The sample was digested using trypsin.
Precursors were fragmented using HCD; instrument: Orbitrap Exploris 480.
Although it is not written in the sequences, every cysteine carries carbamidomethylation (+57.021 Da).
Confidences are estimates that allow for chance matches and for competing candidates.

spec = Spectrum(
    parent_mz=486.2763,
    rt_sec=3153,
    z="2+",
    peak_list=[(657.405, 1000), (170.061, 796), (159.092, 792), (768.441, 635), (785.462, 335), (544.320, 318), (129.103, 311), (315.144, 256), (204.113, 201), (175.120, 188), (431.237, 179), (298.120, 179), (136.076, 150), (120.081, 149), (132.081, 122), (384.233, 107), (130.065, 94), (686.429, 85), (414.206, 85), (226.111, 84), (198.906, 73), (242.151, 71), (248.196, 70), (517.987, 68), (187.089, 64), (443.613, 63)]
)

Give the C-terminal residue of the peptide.
R (arginine).

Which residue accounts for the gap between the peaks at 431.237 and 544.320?
Peak-to-peak difference 113.083; matches leucine or isoleucine (L/I), residue mass 113.084.

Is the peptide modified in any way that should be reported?
Nope.

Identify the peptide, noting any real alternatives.
WQILQQR (confident)

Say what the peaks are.
175.120 [y1] | 431.237 [y3] | 544.320 [y4] | 657.405 [y5] | 785.462 [y6] | 315.144 [b2] | 414.206 [y3-NH3] | 768.441 [y6-NH3] | 298.120 [b2-NH3] | 242.151 [int QI] | 159.092 [Imm-W]

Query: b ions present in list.
b2.

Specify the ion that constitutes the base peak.
m/z 657.405 is y5: the last 5 residues (ILQQR), charge 1+.

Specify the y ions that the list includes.
y1, y3, y4, y5 and y6.